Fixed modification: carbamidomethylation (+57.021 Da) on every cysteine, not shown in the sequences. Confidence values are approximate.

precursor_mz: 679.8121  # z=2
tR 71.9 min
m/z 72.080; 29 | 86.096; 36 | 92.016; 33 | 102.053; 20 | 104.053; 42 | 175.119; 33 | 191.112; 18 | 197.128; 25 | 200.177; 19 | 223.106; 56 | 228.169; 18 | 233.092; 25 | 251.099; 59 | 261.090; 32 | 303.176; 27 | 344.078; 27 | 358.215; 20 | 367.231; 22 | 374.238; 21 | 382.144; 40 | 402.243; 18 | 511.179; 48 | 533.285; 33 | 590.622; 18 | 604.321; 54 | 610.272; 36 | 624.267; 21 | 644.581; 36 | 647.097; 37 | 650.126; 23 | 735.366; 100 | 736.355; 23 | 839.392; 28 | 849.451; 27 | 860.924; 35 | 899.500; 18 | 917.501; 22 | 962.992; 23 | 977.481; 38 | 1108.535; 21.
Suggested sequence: SYMEIMAMVQR [fairly confident]
Modified residues: none | Elemental formula: C57H95N15O17S3 | Theoretical neutral mass: 1357.6192 Da | Share of listed intensity explained: 58% | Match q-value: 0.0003 | From protein: Peroxisomal membrane protein PEX14 (L484_015016, W9RQB1) | Measured neutral mass: 1357.610 Da | Residues the ladder does not order: S1-Y2
Fragment ions:
y1	175.119
y2	303.176
y3	402.243
y4	533.285
y5	604.321
y6	735.366
y8	977.481
y9	1108.535
b2	251.099
b3	382.144
b4	511.179
b5	624.267
b2-H2O	233.092
a2	223.106
internal ME	261.090
V immonium	72.080
L/I immonium	86.096
E immonium	102.053
M immonium	104.053

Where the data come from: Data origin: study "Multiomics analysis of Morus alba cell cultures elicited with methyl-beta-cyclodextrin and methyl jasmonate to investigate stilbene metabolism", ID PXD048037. The sample derives from Morus alba. Sample details: material: suspension culture cells; extract: total protein, phenol extraction, tryptic digest; treatment: control (unelicited); time: 72 h. Protease used: trypsin. Mass spectrometer 6550 iFunnel Q-TOF LC/MS, fragmentation CID.